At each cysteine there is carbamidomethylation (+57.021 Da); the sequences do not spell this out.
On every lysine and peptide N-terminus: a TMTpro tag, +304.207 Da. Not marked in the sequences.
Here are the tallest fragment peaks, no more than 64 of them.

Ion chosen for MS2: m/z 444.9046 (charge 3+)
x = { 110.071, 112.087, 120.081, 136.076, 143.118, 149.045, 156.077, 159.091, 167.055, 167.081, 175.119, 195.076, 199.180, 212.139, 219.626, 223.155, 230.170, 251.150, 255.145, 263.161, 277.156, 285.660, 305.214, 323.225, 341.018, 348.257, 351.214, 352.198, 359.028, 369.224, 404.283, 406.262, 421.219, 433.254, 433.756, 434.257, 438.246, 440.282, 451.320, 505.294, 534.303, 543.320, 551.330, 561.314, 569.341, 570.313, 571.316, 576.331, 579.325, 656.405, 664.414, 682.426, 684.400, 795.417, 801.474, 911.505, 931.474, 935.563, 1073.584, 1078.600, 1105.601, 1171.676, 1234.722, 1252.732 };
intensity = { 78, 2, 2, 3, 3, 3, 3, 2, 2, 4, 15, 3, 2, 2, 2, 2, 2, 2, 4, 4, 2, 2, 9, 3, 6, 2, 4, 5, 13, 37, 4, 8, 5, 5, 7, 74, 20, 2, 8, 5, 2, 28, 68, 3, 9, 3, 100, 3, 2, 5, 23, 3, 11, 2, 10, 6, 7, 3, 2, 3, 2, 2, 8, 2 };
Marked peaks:
immonium H 110.071
immonium R-NH3 112.087
y1 175.119
y4-H3PO4^2 219.626
HL-CO internal 223.155
HL internal 251.150
y2-NH3 255.145
b2-H2O^2 277.156
whole tag 305.214
y3-H2O 351.214
y3-NH3 352.198
y3 369.224
a1 406.262
b5-H3PO4^2 433.756
b1 434.257
y4-H3PO4 438.246
a2 543.320
y5-H3PO4 551.330
b2 571.316
a3 656.405
y6-H3PO4 664.414
b3 684.400
y7-H3PO4 801.474
Plausible peptides:
1) EHLLS(+79.97)PPR, very high
Modifications: phosphorylation on S5
Molecular formula: C50[13C]7H95N14[15N]2O18P
Precursor mass error: -0.3 ppm
Intensity explained: 77%
Bond coverage: 5 of 7
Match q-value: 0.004
Protein: Shisa family member 7 (Shisa7, D3ZPJ0)
Position in protein: 447-454
Species: Rattus norvegicus
Neutral mass: 1331.692 Da

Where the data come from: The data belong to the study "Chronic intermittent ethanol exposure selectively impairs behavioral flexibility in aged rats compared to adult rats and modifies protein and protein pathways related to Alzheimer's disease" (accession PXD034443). The specimen is from Rattus norvegicus. Conditions of this sample: material: hippocampus; time: aged (70 weeks old at start); tmt mix: ethanol gavage and water gavage rats; fraction: 15. enzyme=trypsin. MS/MS acquired on Q Exactive HF.